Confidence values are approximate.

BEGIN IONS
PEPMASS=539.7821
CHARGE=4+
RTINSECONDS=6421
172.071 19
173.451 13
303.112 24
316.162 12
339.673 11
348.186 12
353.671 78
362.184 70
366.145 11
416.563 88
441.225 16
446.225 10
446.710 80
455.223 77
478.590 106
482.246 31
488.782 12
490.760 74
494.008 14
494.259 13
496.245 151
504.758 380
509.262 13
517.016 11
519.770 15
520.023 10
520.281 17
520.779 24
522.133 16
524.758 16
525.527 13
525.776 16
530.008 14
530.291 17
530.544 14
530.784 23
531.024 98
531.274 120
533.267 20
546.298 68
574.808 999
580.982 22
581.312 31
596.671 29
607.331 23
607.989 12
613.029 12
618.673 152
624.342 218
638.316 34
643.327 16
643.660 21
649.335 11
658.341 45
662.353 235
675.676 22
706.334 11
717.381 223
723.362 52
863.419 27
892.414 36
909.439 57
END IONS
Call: GNMLHVAWVGDSQVM(+15.99)LVRK (strong, 90%)
Formula: C94H154N28O26S2 | Calculated monoisotopic mass: 2155.1030 Da | Cleavages seen: 9 of 18 | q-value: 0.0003 | Protein match: Protein phosphatase 1E (Ppm1e, Q80TL0)
Matched peaks:
y8²⁺ 488.782
y9²⁺ 546.298
y10²⁺ 574.808
y11²⁺ 624.342
y11³⁺ 416.563
y12²⁺ 717.381
y12³⁺ 478.590
y15³⁺ 580.982
y16³⁺ 618.673
y17³⁺ 662.353
y18⁴⁺ 525.527
b2 172.071
b3 303.112
b7 723.362
b7²⁺ 362.184
b8 909.439
b8²⁺ 455.223
b9²⁺ 504.758
b10²⁺ 533.267
b7-NH3 706.334
b7-NH3²⁺ 353.671
b8-NH3 892.414
b8-NH3²⁺ 446.710
b9-NH3²⁺ 496.245
b10-NH3²⁺ 524.758
y18⁴⁺ iso1 525.776
y15³⁺ iso1 581.312

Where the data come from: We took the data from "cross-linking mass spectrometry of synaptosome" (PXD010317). Sample: Mus musculus. Recorded for this sample: run type: fraction series; strain: C57BL/6; material: hippocampus; extract: synaptosome fraction; treatment: DSSO cross-linking; fraction: SCX fraction 19. Cleaved with trypsin. Instrument: LTQ Orbitrap Elite, CID.